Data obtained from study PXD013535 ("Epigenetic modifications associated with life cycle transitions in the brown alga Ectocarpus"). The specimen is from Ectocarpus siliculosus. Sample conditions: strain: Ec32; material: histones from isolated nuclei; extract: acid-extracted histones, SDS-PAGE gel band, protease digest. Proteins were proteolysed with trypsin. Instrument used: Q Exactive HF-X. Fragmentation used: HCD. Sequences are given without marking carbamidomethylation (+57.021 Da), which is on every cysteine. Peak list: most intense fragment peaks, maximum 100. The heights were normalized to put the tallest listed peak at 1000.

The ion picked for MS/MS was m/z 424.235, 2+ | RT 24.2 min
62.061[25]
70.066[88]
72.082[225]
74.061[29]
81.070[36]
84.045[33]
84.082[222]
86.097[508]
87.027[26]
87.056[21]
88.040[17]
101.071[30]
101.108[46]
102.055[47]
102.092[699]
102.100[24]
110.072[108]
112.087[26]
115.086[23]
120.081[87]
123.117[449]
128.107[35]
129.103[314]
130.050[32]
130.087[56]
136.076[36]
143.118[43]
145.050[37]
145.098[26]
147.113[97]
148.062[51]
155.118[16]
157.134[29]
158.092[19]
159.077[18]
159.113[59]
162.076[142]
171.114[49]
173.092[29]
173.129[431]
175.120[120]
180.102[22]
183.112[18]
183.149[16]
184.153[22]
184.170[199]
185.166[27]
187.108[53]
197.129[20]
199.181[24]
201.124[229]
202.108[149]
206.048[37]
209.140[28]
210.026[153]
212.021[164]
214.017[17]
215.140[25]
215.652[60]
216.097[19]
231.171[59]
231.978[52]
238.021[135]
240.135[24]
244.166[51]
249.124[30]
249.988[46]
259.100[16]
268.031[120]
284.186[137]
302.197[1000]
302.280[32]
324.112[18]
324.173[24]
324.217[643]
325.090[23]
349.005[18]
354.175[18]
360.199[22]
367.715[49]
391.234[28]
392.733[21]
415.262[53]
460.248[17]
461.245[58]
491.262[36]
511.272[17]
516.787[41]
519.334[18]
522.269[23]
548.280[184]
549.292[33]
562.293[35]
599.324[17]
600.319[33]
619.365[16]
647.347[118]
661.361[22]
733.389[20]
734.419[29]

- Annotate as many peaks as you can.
  - y1, 175.120
- y3, 360.199
- y4, 461.245
- y5, 548.280
- y6, 647.347
- y6++, 324.173
- b2, 201.124
- y1-NH3, 158.092
- b2-H2O, 183.112
- a2, 173.129
- V immonium, 72.082
- T immonium, 74.061
- Q-NH3 immonium, 84.045
- L/I immonium, 86.097
- Q immonium, 101.071
- R-NH3 immonium, 112.087

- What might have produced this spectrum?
  SLVSTGQR
Confidence: strong

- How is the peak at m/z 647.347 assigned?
  m/z 647.347 is assigned as y6, that is, the last 6 residues (VSTGQR), charge 1+.

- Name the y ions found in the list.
  y1, y3, y4, y5 and y6.

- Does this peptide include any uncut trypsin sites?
  No site was missed.

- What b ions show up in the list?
  b2.